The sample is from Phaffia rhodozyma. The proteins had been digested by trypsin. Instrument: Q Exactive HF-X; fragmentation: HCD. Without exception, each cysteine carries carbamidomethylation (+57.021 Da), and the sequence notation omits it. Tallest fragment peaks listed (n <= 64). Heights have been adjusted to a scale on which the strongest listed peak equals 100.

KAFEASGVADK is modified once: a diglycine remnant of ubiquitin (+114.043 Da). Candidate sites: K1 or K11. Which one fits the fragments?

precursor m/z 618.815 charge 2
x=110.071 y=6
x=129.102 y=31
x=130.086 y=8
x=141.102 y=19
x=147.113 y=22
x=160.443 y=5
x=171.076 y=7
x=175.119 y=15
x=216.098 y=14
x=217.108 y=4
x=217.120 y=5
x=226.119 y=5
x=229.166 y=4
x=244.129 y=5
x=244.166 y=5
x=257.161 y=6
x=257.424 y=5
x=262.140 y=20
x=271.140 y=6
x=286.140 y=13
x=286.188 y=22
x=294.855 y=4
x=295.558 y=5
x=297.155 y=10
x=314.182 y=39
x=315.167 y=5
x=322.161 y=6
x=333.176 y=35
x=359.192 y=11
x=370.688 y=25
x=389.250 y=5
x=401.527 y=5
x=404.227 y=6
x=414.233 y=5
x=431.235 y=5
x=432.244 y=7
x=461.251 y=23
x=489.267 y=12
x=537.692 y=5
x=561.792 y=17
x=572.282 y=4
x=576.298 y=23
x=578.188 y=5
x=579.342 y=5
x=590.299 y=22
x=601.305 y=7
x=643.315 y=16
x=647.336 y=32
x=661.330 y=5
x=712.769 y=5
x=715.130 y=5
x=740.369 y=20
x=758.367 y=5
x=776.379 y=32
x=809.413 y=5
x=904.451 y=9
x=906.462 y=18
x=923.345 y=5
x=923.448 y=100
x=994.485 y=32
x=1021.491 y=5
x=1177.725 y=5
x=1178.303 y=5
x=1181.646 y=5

For b2 at 314.182, y3 at 333.176 and y9 at 923.448, K1 gives a match and placement on K11 gives none. The site of modification is K1; the peptide is K[GG]AFEASGVADK.

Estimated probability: 0.99
Interpreted peaks:
923.448	y9
314.182	b2
333.176	y3
647.336	y7
776.379	y8
994.485	y10
129.102	y1-H2O
461.251	b3
576.298	y6
286.188	a2
590.299	b4
147.113	y1
262.140	y2
643.315	b5-H2O
216.098	internal ASG
286.140	internal VAD
489.267	y5
297.155	b2-NH3
904.451	b8
130.086	y1-NH3
432.244	y4
322.161	b5-H2O(2+)
244.129	y2-H2O
661.330	b5
315.167	y3-H2O
758.367	y8-H2O
414.233	y4-H2O
572.282	b4-H2O